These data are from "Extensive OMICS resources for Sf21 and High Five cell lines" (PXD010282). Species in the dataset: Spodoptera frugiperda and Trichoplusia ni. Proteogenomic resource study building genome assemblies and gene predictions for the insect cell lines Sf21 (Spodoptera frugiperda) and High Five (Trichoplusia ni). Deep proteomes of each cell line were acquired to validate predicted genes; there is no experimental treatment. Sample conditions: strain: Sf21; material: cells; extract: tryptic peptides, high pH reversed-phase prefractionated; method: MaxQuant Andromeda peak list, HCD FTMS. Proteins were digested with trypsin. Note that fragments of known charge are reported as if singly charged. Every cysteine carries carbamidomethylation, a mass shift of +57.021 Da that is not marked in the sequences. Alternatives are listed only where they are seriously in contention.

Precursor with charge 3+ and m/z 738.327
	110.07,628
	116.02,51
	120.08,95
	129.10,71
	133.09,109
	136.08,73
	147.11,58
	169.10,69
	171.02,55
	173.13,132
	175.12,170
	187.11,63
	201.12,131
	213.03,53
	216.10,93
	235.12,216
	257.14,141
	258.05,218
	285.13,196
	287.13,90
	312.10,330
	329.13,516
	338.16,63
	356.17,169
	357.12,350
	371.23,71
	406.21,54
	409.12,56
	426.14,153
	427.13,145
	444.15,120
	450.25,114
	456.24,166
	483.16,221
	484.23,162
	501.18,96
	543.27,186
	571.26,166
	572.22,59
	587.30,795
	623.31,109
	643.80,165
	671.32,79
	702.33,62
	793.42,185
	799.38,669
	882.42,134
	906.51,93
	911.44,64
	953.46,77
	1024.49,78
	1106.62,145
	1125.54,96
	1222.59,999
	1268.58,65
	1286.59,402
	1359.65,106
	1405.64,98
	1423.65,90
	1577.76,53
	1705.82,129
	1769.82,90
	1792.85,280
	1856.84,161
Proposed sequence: CN[Ammonia-loss]VSGAAFHPTAAM[Oxidation]PDHFQR
Confidence: favoured, 75%
Precursor neutral mass: 2211.959 Da
Peak annotations: 110.07 -> H immonium, 120.08 -> F immonium, 169.10 -> int. VS-H2O, 175.12 -> y1, 187.11 -> int. VS, 216.10 -> int. SGA, 235.12 -> int. HP, 257.14 -> int. FH-CO, 258.05 -> b2, 285.13 -> int. FH, 287.13 -> int. SGAA, 329.13 -> a3, 356.17 -> int. AFH, 357.12 -> b3, 426.14 -> b4-H2O, 444.15 -> b4, 450.25 -> y3, 483.16 -> b5-H2O, 501.18 -> b5, 572.22 -> b6, 587.30 -> y4, 643.80 -> y11^2, 702.33 -> y5, 799.38 -> y6, 882.42 -> y7-CH4SO, 953.46 -> y8-CH4SO, 1024.49 -> y9-CH4SO, 1125.54 -> y10-CH4SO, 1222.59 -> y11-CH4SO, 1268.58 -> y11-H2O, 1286.59 -> y11, 1359.65 -> y12-CH4SO, 1405.64 -> y12-H2O, 1423.65 -> y12, 1577.76 -> y14-CH4SO, 1705.82 -> y16-CH4SO, 1769.82 -> y16, 1792.85 -> y17-CH4SO, 1856.84 -> y17